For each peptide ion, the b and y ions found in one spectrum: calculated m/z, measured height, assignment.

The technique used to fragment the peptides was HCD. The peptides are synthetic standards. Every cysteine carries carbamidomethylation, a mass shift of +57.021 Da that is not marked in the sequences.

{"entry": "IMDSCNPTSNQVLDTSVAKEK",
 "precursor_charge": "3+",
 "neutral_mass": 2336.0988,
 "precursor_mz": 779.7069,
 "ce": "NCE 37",
 "msms": [[147.113, 29, "y1"], [245.132, 39, "b2"], [276.155, 28, "y2"], [360.159, 25, "b3"], [404.250, 49, "y3"], [447.191, 11, "b4"], [475.287, 74, "y4"], [574.356, 21, "y5"], [661.388, 35, "y6"], [721.264, 17, "b6"], [762.436, 67, "y7"], [808.928, 32, "y15^2+"], [877.463, 77, "y8"], [990.547, 100, "y9"], [1089.615, 34, "y10"], [1217.674, 7, "y11"], [1331.717, 12, "y12"], [1418.749, 9, "y13"], [1519.796, 5, "y14"], [1616.849, 17, "y15"]]}

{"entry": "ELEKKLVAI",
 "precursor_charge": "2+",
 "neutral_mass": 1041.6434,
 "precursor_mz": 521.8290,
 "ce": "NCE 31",
 "msms": [[132.102, 77, "y1"], [203.139, 100, "y2"], [243.134, 20, "b2"], [456.282, 22, "b8^2+"], [457.308, 19, "y8^2+"], [628.366, 17, "b5"], [671.481, 31, "y6"], [741.451, 24, "b6"], [800.524, 39, "y7"], [840.519, 45, "b7"], [911.556, 18, "b8"]]}

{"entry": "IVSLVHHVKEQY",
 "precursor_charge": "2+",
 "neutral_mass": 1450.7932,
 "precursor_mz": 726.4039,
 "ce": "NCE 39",
 "msms": [[182.081, 35, "y1"], [213.160, 100, "b2"], [300.192, 91, "b3"], [310.140, 14, "y2"], [413.276, 15, "b4"], [439.182, 3, "y3"], [470.735, 5, "y7^2+"], [512.344, 6, "b5"], [520.270, 1, "y8^2+"], [567.277, 36, "y4"], [620.328, 2, "y10^2+"], [649.403, 16, "b6"], [666.346, 13, "y5"], [803.405, 24, "y6"], [885.531, 3, "b8"], [940.464, 11, "y7"], [1039.532, 3, "y8"], [1239.648, 5, "y10"], [1338.716, 1, "y11"]]}

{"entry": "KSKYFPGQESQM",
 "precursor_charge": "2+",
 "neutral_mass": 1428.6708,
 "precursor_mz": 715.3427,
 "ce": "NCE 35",
 "msms": [[150.058, 34, "y1"], [216.134, 34, "b2"], [278.117, 28, "y2"], [344.229, 40, "b3"], [365.149, 17, "y3"], [404.721, 7, "b7^2+"], [468.751, 10, "b8^2+"], [494.192, 3, "y4"], [507.293, 22, "b4"], [533.272, 25, "b9^2+"], [576.788, 23, "b10^2+"], [640.817, 14, "b11^2+"], [654.361, 100, "b5"], [679.272, 3, "y6"], [751.414, 7, "b6"], [776.324, 97, "y7"], [808.435, 16, "b7"], [923.393, 14, "y8"], [936.494, 27, "b8"], [1065.536, 20, "b9"], [1152.568, 16, "b10"], [1301.583, 3, "y11"]]}

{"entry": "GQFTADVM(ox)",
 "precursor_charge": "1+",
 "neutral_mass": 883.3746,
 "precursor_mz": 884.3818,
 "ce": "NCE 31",
 "msms": [[166.053, 100, "y1"], [186.087, 91, "b2"], [265.122, 92, "y2"], [333.156, 43, "b3"], [380.149, 22, "y3"], [434.203, 26, "b4"], [451.186, 28, "y4"], [505.241, 22, "b5"], [552.233, 16, "y5"], [620.267, 25, "b6"], [719.336, 26, "b7"]]}

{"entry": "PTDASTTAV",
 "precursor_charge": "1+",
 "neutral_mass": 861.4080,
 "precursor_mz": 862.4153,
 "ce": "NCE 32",
 "msms": [[189.123, 3, "y2"], [199.108, 18, "b2"], [290.171, 4, "y3"], [314.135, 100, "b3"], [385.172, 86, "b4"], [391.219, 3, "y4"], [472.204, 36, "b5"], [573.251, 9, "b6"], [674.299, 10, "b7"], [745.336, 7, "b8"]]}

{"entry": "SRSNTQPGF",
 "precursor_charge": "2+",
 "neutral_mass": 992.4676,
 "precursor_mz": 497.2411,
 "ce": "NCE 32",
 "msms": [[166.086, 13, "y1"], [223.108, 7, "y2"], [244.140, 1, "b2"], [273.635, 4, "b5^2+"], [320.160, 74, "y3"], [331.172, 1, "b3"], [337.664, 2, "b6^2+"], [445.215, 5, "b4"], [546.263, 13, "b5"], [674.322, 100, "b6"], [828.396, 10, "b8"]]}